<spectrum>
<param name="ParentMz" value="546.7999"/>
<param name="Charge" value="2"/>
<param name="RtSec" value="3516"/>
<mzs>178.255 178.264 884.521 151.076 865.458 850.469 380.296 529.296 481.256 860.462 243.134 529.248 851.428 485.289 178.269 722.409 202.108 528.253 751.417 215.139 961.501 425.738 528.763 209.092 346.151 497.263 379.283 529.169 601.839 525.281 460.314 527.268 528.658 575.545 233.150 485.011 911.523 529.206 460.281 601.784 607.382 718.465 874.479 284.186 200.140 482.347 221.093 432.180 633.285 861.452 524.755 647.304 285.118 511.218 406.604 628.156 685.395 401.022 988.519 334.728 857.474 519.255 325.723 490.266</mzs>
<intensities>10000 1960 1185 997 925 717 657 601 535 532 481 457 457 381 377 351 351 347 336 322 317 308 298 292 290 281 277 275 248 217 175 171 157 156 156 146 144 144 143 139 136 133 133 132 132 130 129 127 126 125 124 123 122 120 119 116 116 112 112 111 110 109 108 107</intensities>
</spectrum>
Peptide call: LEQDFKVTL
Confidence: strong, 90%
Mods: none | Elemental formula: C50H81N11O16 | Theoretical neutral mass: 1091.5863 Da | Intensity explained: 12% | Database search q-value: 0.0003 | Source protein: MHC class II regulatory factor RFX1 (RFX1, P22670) | Location: 804-812 | Taxon: Homo sapiens | Order not shown by the fragments: L1-E2, K6-V7
Assignments:
215.139	a2
233.150	y2
243.134	b2
425.738	y7++
460.314	y4
481.256	b8++
607.382	y5
633.285	b5
722.409	y6
850.469	y7
961.501	b8

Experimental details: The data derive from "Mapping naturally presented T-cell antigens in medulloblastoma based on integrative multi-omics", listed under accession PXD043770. The sample was obtained from Homo sapiens. Experimental condition: material: brain tumor tissue; clinical group: medulloblastoma; extract: HLA class I immunoprecipitation (W6/32). Protease treatment was omitted before the peptides were measured. The measurements used Orbitrap Fusion Lumos as the mass spectrometer and CID for fragmentation.